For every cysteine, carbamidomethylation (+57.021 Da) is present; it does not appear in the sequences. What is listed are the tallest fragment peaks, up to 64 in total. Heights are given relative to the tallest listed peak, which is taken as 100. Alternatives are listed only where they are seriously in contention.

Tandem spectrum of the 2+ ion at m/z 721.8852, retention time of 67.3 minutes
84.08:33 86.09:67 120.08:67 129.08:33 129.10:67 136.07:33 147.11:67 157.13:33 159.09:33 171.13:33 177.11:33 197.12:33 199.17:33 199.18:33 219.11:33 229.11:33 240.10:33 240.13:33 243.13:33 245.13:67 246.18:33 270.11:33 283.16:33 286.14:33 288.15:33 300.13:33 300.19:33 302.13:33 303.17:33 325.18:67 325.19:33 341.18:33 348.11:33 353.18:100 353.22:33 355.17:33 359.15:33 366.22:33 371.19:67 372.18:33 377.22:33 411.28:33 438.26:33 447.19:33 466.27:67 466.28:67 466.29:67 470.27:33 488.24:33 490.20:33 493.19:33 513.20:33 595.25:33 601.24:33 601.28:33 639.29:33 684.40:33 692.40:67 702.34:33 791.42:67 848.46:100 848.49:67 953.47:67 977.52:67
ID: (pyro)-QQLIEGVSDLMVK
Certainty: confident, 99%
Runners-up: none close
PTMs: cyclisation to pyroglutamate on the N-terminus
Elemental formula: C63H107N15O21S
Mass error: +5.0 ppm
Share of listed intensity explained: 29%
Bonds covered: 9 of 12
Organism: Helicobacter pylori
Measured neutral mass: 1441.756 Da
Residues whose order the peaks leave open: Q1-Q2, V7-D9
Peak labels:
| m/z | ion |
|---|---|
| 129.10 | y1-H2O |
| 147.11 | y1 |
| 240.10 | b2 |
| 246.18 | y2 |
| 286.14 | internal EGV |
| 325.19 | a3 |
| 353.18 | b3 |
| 377.22 | y3 |
| 447.19 | internal SDLM |
| 466.27 | b4 |
| 791.42 | y7 |
| 848.46 | y8 |
| 953.47 | b9 |
| 977.52 | y9 |

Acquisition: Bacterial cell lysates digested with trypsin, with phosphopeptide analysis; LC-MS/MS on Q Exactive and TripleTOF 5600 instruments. Conditions of this sample: organism: Helicobacter pylori. The digesting enzyme was trypsin.